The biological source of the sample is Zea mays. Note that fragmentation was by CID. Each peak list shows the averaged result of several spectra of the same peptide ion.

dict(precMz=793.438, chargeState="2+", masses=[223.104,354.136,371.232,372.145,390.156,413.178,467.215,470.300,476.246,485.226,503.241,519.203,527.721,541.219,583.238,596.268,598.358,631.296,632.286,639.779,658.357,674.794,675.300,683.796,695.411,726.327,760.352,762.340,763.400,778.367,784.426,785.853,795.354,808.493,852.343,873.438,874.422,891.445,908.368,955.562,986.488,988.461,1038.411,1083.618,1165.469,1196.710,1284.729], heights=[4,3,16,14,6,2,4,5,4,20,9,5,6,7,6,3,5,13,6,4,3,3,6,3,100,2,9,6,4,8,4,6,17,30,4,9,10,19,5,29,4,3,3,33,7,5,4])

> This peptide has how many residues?
Length: 14 residues.

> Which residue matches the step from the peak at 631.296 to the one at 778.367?
They sit 147.071 apart, and that matches phenylalanine (F) (residue mass 147.068).

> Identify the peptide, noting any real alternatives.
NTSSIQFLPQVPVR - 0.99

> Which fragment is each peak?
y3 at 371.232, b4-H2O at 372.145, b4 at 390.156, y4 at 470.300, int SIQF at 476.246, b5-H2O at 485.226, b5 at 503.241, y5 at 598.358, b6 at 631.296, y6 at 695.411, b7-H2O at 760.352, b7 at 778.367, p-H2O++ at 784.426, y7 at 808.493, b8-H2O at 873.438, b8-NH3 at 874.422, b8 at 891.445, y8 at 955.562, y9 at 1083.618, y10 at 1196.710

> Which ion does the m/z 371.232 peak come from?
Peak at m/z 371.232, assigned y3: the last 3 residues (PVR), charge 1+.

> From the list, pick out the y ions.
y3, y4, y5, y6, y7, y8, y9 and y10.

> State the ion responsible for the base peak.
The ion y6 gives the peak at m/z 695.411; it corresponds to the last 6 residues (PQVPVR), charge 1+.

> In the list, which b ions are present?
b4, b5, b6, b7 and b8.